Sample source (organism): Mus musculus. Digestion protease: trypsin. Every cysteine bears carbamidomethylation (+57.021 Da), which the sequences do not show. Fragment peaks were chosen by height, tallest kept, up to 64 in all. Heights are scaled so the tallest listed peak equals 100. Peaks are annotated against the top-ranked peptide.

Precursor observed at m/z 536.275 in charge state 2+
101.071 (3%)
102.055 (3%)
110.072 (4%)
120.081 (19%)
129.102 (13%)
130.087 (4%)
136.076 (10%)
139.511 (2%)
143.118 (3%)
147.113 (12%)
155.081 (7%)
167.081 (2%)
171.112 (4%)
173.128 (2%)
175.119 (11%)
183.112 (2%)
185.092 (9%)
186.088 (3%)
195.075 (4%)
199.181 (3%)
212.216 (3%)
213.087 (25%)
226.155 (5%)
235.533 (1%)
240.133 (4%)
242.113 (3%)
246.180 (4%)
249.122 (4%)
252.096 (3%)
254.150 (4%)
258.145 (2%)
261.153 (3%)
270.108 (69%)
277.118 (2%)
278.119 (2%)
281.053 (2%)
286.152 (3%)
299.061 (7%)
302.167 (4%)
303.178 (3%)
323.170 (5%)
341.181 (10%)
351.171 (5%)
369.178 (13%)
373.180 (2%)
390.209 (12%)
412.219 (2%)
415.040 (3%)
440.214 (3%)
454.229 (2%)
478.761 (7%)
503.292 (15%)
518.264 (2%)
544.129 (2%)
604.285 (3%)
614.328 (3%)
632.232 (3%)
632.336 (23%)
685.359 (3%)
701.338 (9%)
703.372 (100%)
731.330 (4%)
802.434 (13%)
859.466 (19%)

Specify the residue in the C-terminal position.
R, arginine.

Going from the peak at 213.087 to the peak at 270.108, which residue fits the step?
Observed difference: 57.021. Matching residue: glycine (G). Residue mass: 57.021.

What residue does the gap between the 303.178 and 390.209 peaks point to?
Gap 87.031: serine (S), residue mass 87.032.

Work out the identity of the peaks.
- y1, 175.12
- y2, 303.18
- y3, 390.21
- y4, 503.29
- y5, 632.34
- y6, 703.37
- y7, 802.43
- y8, 859.47
- y9^2, 478.76
- b2, 213.09
- b3, 270.11
- b4, 369.18
- b5, 440.21
- y2-NH3, 286.15
- y3-NH3, 373.18
- y5-H2O, 614.33
- y6-H2O, 685.36
- b2-H2O, 195.08
- b3-H2O, 252.10
- b4-H2O, 351.17
- a2, 185.09
- a3, 242.11
- a4, 341.18
- a5, 412.22
- VA-CO internal, 143.12
- PG internal, 155.08
- VA internal, 171.11
- PGV internal, 254.15
- PGVAE internal, 454.23
- Q immonium, 101.07
- E immonium, 102.06

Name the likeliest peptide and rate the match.
[Formyl]-SPGVAELSQR
Match probability: 90%
Alternative assignments: nothing close

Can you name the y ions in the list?
y1, y2, y3, y4, y5, y6, y7, y8 and y9.

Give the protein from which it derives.
Solute carrier family 22 member 1 (Slc22a1, O08966), residues 52 to 61; the same sequence is also encoded elsewhere (other genes: 1).

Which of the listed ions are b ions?
b2, b3, b4 and b5.